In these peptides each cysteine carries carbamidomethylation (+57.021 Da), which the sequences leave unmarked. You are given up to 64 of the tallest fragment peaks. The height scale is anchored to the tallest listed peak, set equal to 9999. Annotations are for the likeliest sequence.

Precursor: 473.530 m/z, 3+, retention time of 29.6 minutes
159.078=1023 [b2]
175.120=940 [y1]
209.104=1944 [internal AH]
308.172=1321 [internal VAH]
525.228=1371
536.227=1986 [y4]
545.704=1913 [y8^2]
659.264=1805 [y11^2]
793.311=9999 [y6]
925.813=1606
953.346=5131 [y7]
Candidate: TGVAHCPCSNCR
Posterior probability: 99%
Alternative assignments: none found
Chemical formula: C53H87N21O19S3
Share of listed intensity explained: 90%
Backbone bonds with an ion: 7 of 11
Protein: Hydroxydechloroatrazine ethylaminohydrolase, putative (SPO2957, Q5LP91)
Location: 283-294
Species: Ruegeria pomeroyi
Observed mass: 1417.568 Da
Order not fixed by the main ion series: V3-A4, P7-C8, S9-C11

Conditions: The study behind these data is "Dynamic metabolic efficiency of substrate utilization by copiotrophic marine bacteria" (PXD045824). The study's record names Alteromonas macleodii and Ruegeria pomeroyi DSS-3. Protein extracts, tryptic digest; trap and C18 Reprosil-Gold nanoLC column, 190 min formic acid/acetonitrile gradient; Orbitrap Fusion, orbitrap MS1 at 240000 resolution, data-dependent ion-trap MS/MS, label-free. Sample conditions: strain: DSS-3; material: cells; medium: acetate. Digestion was done with trypsin. Instrument | Orbitrap Fusion.